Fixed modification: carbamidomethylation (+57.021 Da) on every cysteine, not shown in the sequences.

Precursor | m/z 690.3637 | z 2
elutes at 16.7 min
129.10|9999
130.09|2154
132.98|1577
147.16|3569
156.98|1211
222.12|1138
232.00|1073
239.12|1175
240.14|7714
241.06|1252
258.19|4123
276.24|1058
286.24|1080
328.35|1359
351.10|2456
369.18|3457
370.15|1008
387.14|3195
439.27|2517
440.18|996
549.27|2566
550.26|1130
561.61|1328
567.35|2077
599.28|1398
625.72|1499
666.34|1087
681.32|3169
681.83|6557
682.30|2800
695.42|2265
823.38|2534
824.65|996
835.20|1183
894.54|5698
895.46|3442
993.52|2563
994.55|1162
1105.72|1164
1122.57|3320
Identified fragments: 129.10 (y(1)-H2O+), 147.16 (y(1)+), 240.14 (b(2)-H2O+), 258.19 (b(2)+), 276.24 (y(2)+), 369.18 (b(3)-H2O+), 387.14 (b(3)+), 439.27 (y(3)+), 440.18 (y(3)+ isotope), 549.27 (y(4)-H2O+), 567.35 (y(4)+), 681.83 (p-H2O++), 695.42 (y(5)+), 823.38 (y(6)+), 894.54 (y(7)+), 895.46 (y(7)+ isotope), 993.52 (y(8)+), 994.55 (y(8)+ isotope), 1122.57 (y(9)+)
Peptide call: EKEVAQKQYEK (0.99)
PTMs: none; Calculated mass: 1378.7092 Da; Error: +2.6 ppm; Share of listed intensity explained: 69%; Observed mass: 1378.713 Da; Order not fixed by the main ion series: E1-K2

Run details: In terms of species, the sample is from Mus musculus. Proteolysis: trypsin. Fragment tolerance: 0.5 m/z.